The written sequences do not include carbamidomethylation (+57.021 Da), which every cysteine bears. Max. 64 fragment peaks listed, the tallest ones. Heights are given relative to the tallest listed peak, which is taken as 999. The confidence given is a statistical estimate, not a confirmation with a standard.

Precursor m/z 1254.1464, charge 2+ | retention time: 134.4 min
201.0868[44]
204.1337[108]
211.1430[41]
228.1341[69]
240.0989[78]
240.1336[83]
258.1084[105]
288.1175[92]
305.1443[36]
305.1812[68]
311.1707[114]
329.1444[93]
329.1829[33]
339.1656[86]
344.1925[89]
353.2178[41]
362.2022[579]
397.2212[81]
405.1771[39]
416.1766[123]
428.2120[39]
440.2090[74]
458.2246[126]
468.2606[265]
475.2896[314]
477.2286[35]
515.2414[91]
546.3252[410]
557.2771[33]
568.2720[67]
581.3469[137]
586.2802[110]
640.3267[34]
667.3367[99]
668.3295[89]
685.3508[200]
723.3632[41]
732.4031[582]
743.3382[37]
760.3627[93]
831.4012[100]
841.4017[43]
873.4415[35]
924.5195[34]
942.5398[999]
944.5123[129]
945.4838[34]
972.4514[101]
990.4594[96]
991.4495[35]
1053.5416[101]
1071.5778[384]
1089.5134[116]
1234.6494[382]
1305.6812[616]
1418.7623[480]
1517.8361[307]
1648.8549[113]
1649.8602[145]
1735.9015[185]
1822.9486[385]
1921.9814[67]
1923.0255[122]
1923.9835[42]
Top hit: GLSAEQVSSMVIAYEPIWAIGTGK 99%
Modifications: none
Formula: C113H179N27O35S
Mass error: +0.2 ppm
Backbone bonds with an ion: 18 of 23
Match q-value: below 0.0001
Protein match: Triosephosphate isomerase (tpiA, P72484)
Fragment matches:
201.0868[44] AE internal
204.1337[108] y2
211.1430[41] PI internal
228.1341[69] QV internal
240.0989[78] EQ-H2O internal
240.1336[83] b3-H2O
258.1084[105] EQ internal
288.1175[92] SAE internal
305.1443[36] unassigned
305.1812[68] y3
311.1707[114] b4-H2O
329.1444[93] AEQ internal
329.1829[33] b4
339.1656[86] unassigned
344.1925[89] y4-H2O
353.2178[41] unassigned
362.2022[579] y4
397.2212[81] PIW internal
405.1771[39] VSSM internal
416.1766[123] SAEQ internal
428.2120[39] AEQV internal
440.2090[74] b5-H2O
458.2246[126] b5
468.2606[265] PIWA internal
475.2896[314] y5
477.2286[35] unassigned
515.2414[91] unassigned
546.3252[410] y6
557.2771[33] unassigned
568.2720[67] b6-H2O
581.3469[137] PIWAI internal
586.2802[110] b6
640.3267[34] unassigned
667.3367[99] b7-H2O
668.3295[89] b7-NH3
685.3508[200] b7
723.3632[41] unassigned
732.4031[582] y7
743.3382[37] unassigned
760.3627[93] unassigned
831.4012[100] unassigned
841.4017[43] b9-H2O
873.4415[35] unassigned
924.5195[34] y9-H2O
942.5398[999] y9
944.5123[129] unassigned
945.4838[34] unassigned
972.4514[101] b10-H2O
990.4594[96] b10
991.4495[35] unassigned
1053.5416[101] unassigned
1071.5778[384] y10
1089.5134[116] b11
1234.6494[382] y11
1305.6812[616] y12
1418.7623[480] y13
1517.8361[307] y14
1648.8549[113] y15
1649.8602[145] y15 isotope
1735.9015[185] y16
1822.9486[385] y17
1921.9814[67] y18
1923.0255[122] unassigned
1923.9835[42] unassigned

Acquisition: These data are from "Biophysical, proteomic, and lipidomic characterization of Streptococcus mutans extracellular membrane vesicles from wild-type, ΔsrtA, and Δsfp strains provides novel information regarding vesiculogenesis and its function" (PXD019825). Sample species: Streptococcus mutans serotype C. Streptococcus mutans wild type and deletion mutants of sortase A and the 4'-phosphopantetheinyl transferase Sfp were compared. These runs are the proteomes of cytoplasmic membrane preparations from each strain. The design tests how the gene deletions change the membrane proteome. The sample: material: cytoplasmic membrane; medium: Terleckyj defined medium; genotype: srtA deletion. Cleaved with trypsin. Acquisition instrument: Q Exactive HF.